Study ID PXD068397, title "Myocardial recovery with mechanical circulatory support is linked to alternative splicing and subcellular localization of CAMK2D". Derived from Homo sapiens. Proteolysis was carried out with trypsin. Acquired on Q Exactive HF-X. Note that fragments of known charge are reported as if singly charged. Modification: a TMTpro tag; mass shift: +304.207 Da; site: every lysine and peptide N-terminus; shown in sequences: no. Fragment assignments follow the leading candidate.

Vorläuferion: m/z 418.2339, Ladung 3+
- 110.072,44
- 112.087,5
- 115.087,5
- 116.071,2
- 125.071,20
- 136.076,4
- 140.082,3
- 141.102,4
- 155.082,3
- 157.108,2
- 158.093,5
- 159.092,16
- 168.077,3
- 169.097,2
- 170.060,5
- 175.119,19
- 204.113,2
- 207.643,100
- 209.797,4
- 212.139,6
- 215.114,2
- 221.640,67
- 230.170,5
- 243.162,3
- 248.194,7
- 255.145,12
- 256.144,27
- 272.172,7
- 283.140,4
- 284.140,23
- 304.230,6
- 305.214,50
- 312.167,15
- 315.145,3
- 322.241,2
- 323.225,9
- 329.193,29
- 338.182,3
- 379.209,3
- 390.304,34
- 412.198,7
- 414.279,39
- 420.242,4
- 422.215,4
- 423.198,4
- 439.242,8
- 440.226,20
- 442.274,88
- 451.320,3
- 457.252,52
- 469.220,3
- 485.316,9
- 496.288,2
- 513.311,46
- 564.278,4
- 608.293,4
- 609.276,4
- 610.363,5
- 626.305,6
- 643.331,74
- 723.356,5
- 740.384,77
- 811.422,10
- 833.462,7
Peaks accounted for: y1 at 175.119; y2 at 272.172; y3 at 329.193; y4 at 457.252; y5 at 643.331; y5 3+ at 215.114; y6 at 740.384; y7 at 811.422; b1 at 442.274; b1 2+ at 221.640; b2 at 513.311; b3 at 610.363; y1-H2O at 157.108; y1-NH3 at 158.093; y2-NH3 at 255.145; y3-NH3 at 312.167; y4-H2O at 439.242; y4-NH3 at 440.226; y5-NH3 at 626.305; y6-NH3 at 723.356; a1 at 414.279; a2 at 485.316; internal AP-CO at 141.102; internal GP at 155.082; internal AP at 169.097; internal PW-CO at 256.144; internal QGP at 283.140; internal PW at 284.140; internal WQ at 315.145; internal PWQ at 412.198; internal PWQG at 469.220; H immonium at 110.072; R-NH3 immonium at 112.087; W immonium at 159.092; intact tag at 305.214
Candidate: HAPWQGPR
Probability: 99%
Modified residues: only the fixed ones
Molecular formula: C51[13C]7H86N16[15N]2O13
Error: +0.1 ppm
Intensity explained: 75%
Backbone bonds with an ion: 7 of 7
Organism: Homo sapiens
Observed mass: 1251.680 Da
Order taken from the database: none